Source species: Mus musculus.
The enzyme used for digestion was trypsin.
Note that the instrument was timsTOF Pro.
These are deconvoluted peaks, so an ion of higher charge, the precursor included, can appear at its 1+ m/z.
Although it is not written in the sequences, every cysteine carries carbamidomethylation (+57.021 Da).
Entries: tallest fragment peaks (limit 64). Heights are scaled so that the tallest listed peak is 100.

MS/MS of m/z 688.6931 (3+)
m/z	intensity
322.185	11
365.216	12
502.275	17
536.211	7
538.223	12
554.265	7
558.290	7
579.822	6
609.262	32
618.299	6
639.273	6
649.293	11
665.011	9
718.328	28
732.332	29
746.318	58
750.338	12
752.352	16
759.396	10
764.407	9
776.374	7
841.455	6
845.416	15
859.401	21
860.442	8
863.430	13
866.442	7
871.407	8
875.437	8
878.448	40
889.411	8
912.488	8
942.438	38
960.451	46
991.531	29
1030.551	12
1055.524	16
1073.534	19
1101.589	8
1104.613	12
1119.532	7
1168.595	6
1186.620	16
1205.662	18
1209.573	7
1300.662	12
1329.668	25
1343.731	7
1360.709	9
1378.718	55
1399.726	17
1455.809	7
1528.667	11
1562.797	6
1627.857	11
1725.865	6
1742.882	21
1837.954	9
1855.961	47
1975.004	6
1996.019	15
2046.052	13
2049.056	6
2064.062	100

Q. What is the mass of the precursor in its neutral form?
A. 2063.057 Da, which is the difference m/z − 1.00728 multiplied by 3.

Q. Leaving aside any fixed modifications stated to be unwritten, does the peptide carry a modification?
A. None.

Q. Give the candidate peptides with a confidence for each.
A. AHIDGDHLTLLNVYHAFK
Certainty: 99%

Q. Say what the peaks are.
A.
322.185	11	b3
365.216	12	y3
502.275	17	y4
536.211	7	none
538.223	12	none
554.265	7	none
558.290	7	none
579.822	6	none
609.262	32	b6
618.299	6	none
639.273	6	none
649.293	11	none
665.011	9	y17(3+)
718.328	28	a7
732.332	29	none
746.318	58	b7
750.338	12	none
752.352	16	none
759.396	10	none
764.407	9	y6
776.374	7	none
841.455	6	none
845.416	15	none
859.401	21	b8
860.442	8	none
863.430	13	y15-NH3(2+)
866.442	7	none
871.407	8	none
875.437	8	none
878.448	40	y7
889.411	8	none
912.488	8	none
942.438	38	b9-H2O
960.451	46	b9
991.531	29	y8
1030.551	12	none
1055.524	16	b10-H2O
1073.534	19	b10
1101.589	8	none
1104.613	12	y9
1119.532	7	none
1168.595	6	b11-H2O
1186.620	16	b11
1205.662	18	y10
1209.573	7	none
1300.662	12	b12
1329.668	25	none
1343.731	7	none
1360.709	9	none
1378.718	55	none
1399.726	17	b13
1455.809	7	y12
1528.667	11	none
1562.797	6	b14
1627.857	11	y14
1725.865	6	y15-NH3
1742.882	21	y15
1837.954	9	y16-H2O
1855.961	47	y16
1975.004	6	y17-H2O
1996.019	15	none
2046.052	13	none
2049.056	6	none
2064.062	100	prec